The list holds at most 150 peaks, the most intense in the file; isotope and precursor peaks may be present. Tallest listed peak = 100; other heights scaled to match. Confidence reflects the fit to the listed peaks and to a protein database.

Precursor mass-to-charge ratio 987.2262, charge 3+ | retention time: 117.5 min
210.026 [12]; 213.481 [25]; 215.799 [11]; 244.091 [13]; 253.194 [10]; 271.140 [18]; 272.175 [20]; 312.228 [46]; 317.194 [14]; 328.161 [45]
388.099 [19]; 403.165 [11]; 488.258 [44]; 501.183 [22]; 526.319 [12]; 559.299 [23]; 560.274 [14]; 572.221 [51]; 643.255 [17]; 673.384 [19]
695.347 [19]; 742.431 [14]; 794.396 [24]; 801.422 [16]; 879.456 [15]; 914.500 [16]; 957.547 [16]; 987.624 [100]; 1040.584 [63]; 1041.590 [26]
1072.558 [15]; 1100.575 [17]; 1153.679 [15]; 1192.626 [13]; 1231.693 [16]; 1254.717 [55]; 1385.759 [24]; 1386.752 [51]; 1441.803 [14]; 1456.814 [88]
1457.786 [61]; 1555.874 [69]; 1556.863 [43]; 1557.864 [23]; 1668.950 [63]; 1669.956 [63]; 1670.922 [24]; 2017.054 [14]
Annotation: 1456.814 y12; 1555.874 y13; 1669.956 y14 M+1; 1040.584 y8; 1668.950 y14; 1254.717 y10; 312.228 b3; 1041.590 y8 M+1; 1385.759 y11; 1231.693 y21^2; 1153.679 y9; 742.431 y5; 1192.626 b10
Leading candidate: VVLWSFFEALVLVAMTLGQIYYLKR [very likely, 90%]
Mods: none | Calculated mass: 2958.6445 Da | Intensity explained: 39% | Cleavages seen: 11 of 24 | Source protein: Transmembrane emp24 domain-containing protein 2 (TMED2, Q15363) | Location: 169-193 | Measured neutral mass: 2958.657 Da | Order taken from the database: V1-L3, S5-L10, G18-I20, Y21-R25

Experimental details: Sample origin: Homo sapiens. The sample: material: lung tissue; clinical group: lung adenocarcinoma tumor; method: nanoLC-MS/MS, Q Exactive Plus, data-dependent, label-free. enzyme=trypsin. Spectra were acquired by HCD fragmentation.